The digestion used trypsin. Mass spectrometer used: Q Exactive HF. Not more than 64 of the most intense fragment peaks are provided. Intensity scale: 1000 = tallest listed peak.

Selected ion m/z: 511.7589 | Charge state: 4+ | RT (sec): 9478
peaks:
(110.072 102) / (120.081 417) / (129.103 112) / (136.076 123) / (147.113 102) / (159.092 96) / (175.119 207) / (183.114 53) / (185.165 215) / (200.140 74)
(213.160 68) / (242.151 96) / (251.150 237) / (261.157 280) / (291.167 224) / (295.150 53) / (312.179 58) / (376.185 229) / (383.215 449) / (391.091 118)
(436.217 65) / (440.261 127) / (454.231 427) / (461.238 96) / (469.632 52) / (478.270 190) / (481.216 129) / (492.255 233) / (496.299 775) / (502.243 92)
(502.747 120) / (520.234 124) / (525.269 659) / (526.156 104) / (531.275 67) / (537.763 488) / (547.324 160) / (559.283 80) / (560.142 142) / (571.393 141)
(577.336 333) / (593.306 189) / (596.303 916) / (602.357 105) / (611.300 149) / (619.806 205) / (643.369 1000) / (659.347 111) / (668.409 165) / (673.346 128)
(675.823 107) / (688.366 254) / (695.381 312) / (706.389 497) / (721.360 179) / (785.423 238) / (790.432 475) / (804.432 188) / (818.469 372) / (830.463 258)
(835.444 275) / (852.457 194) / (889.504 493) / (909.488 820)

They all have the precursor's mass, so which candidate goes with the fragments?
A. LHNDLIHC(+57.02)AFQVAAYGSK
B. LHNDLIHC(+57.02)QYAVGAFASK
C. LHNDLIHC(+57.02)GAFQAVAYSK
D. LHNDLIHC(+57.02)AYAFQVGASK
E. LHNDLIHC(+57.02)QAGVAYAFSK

A - LHNDLIHC(+57.02)AFQVAAYGSK.

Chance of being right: 0.99
Ion assignments: 147.113 -> y1 | 291.167 -> y3 | 454.231 -> y4 | 525.269 -> y5 | 596.303 -> y6 | 695.381 -> y7 | 251.150 -> b2 | 593.306 -> b5 | 706.389 -> b6 | 502.243 -> b8++ | 537.763 -> b9++ | 611.300 -> b10++ | 129.103 -> y1-H2O | 436.217 -> y4-H2O | 242.151 -> int VAA | 110.072 -> imm H | 120.081 -> imm F | 136.076 -> imm Y
Another precursor seems to contribute: WC(+57.02)DDYFFIAHR [z=3] - 175.119 -> y1 | 312.179 -> y2 | 383.215 -> y3 | 496.299 -> y4 | 643.369 -> y5 | 790.432 -> y6